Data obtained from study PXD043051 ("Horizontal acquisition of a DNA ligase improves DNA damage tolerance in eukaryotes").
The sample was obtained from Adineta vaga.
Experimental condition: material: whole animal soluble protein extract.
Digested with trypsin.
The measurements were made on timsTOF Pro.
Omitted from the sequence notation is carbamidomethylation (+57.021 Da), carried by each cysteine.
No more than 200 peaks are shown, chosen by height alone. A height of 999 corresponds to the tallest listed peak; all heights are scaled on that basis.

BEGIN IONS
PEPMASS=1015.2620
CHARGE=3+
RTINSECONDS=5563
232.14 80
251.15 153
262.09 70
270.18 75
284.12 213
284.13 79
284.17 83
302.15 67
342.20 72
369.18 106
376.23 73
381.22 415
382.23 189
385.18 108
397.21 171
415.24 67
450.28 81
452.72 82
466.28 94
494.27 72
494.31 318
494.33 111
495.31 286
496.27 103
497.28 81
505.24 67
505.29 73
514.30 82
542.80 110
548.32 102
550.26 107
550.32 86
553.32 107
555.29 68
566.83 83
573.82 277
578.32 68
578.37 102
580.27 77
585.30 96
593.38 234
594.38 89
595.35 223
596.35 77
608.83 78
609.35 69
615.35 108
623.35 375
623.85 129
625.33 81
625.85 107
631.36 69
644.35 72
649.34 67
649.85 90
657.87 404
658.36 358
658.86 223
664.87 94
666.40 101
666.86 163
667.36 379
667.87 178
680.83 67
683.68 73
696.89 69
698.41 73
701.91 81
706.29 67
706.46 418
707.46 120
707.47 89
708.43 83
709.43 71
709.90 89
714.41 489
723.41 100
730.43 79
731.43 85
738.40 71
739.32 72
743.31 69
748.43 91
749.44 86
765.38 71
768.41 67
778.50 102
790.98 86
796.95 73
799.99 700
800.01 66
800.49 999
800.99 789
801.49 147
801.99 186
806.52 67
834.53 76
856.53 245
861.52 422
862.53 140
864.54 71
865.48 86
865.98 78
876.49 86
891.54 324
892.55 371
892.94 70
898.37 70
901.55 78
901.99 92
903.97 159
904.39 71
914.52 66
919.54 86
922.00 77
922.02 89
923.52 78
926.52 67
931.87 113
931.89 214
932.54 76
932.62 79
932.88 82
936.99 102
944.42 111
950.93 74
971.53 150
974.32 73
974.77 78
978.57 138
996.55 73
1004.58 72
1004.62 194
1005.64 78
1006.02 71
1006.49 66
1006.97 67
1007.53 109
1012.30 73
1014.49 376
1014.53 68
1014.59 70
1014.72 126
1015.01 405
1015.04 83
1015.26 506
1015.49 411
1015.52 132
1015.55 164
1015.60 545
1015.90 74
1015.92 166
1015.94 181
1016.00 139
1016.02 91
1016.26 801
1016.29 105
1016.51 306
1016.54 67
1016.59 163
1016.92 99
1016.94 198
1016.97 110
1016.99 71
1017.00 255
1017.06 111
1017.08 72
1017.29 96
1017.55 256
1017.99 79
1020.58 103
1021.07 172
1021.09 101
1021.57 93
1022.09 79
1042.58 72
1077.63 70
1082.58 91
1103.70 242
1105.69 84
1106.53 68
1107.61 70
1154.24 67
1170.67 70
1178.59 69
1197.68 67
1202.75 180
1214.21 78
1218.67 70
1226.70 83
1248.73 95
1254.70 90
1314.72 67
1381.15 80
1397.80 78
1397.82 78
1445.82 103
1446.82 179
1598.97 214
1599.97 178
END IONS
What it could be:
* LHPSITVIGNNVSIPGE(me)VVVLNAIVLPHK	0.85
Mods: methylation on E17; Chemical formula: C140H235N37O38; Mass error: +1.6 ppm; Matched intensity: 40%; Bonds covered: 17 of 28; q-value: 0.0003; Measured neutral mass: 3042.764 Da
Identified fragments: 284.17 (y_2 +HK) | 381.22 (y_3 +P) | 494.31 (y_4 +L) | 593.38 (y_5 +V) | 706.46 (y_6 +I) | 891.54 (y_8 +NA) | 1004.62 (y_9 +L) | 1103.70 (y_10 +V) | 1202.75 (y_11 +V) | 1598.97 (y_15) | 799.99 (y_15^2) | 856.53 (y_16^2 +I) | 1248.73 (y_24^2) | 931.87 (y_27^3 +PSI) | 251.15 (b_2 +LH) | 548.32 (b_5 +PSI) | 748.43 (b_7 +TV) | 861.52 (b_8 +I) | 573.82 (b_11^2 +GNN) | 623.35 (b_12^2 +V) | 666.86 (b_13^2 +S) | 1445.82 (b_14 +I) | 723.41 (b_14^2) | 1020.58 (b_20^2) | 790.98 (y_15-H2O^2) | 631.36 (b_6-H2O) | 730.43 (b_7-H2O) | 1314.72 (b_13-H2O) | 657.87 (b_13-H2O^2) | 714.41 (b_14-H2O^2) | 1015.26 (precursor^3) | 342.20 (internal E(me)VV) | 385.18 (internal GNNV) | 397.21 (internal PGE(me)V) | 595.35 (internal PGE(me)VVV) | 382.23 (y_3+i) | 594.38 (y_5+i) | 596.35 (internal PGE(me)VVV+i) | 623.85 (b_12^2+i) | 658.36 (b_13-H2O^2+i) | 707.46 (y_6+i) | 800.49 (y_15^2+i) | 800.99 (y_15^2+2i) | 801.49 (y_15^2+3i) | 862.53 (b_8+i) | 1005.64 (y_9+i) | 1446.82 (b_14+i) | 1599.97 (y_15+i)